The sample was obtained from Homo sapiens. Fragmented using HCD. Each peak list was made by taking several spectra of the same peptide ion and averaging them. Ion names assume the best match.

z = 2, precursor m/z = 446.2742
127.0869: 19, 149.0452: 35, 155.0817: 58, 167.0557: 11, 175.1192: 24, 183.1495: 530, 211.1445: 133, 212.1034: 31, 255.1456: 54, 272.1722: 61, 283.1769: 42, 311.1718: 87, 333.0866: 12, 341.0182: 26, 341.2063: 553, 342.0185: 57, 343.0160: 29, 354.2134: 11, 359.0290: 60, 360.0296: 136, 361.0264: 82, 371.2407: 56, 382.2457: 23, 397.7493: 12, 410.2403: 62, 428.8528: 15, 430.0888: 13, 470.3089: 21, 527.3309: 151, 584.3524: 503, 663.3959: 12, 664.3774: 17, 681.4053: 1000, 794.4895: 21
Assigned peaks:
681.4053  y7
341.2063  y7^2+
183.1495  a2
584.3524  y6
527.3309  y5
211.1445  b2
311.1718  PGGV internal
410.2403  PGGVV internal
272.1722  y2
155.0817  PG internal
371.2407  y3
255.1456  y2-NH3
212.1034  PGG internal
175.1192  y1
794.4895  y8
470.3089  y4
127.0869  PG-CO internal
664.3774  y7-NH3
397.7493  y8^2+
354.2134  y3-NH3
First choice: PLPGGVVPR
Chance of being right: 0.99
Other contenders: none in contention
Modifications: none
Formula: C41H70N12O10
Backbone bonds with an ion: 8 of 8
Source protein: Galectin-3 (LGALS3, P17931)
Taxon: Homo sapiens
Order not fixed by the main ion series: none